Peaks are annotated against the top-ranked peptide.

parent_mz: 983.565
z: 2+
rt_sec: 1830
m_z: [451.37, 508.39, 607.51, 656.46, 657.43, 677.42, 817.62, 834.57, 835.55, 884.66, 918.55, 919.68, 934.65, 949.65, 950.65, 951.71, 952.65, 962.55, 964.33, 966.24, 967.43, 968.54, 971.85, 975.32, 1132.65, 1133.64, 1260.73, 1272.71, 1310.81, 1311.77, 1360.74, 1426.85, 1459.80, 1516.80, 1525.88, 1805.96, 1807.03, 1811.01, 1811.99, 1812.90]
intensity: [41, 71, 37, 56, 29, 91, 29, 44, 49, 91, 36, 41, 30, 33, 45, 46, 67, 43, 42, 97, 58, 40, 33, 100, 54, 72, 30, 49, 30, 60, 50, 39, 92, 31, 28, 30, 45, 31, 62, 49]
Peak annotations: 451.37: y1 +K[TMTpro], 508.39: y2 +G, 607.51: y3 +V, 834.57: y5 +QV, 949.65: y6 +D, 1310.81: y9 +YVV, 656.46: b3 +[TMTpro]-HVD, 918.55: b5 +YV, 1132.65: b7 +VD, 1260.73: b8 +Q, 817.62: y5-NH3, 657.43: b3 M+1
Proposed peptide: [TMTpro]-HVDYVVDQVVGK[TMTpro], probability 99%
Elemental formula: C77[13C]14H146N18[15N]4O25; Theoretical neutral mass: 1965.1181 Da; Intensity explained: 24%; Bond coverage: 8 of 11; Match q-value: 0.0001; Source protein: DNA topoisomerase 2-beta (TOP2B, Q02880)

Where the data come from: organism=Homo sapiens. Sample conditions: strain: HEK293T; material: cultured cells; extract: AHA-labelled newly synthesized proteins, streptavidin enrichment. Digested with trypsin. The spectra come from Orbitrap Fusion Lumos, and fragmentation was by CID. Low-resolution MS/MS; allow 0.5 m/z on fragment masses.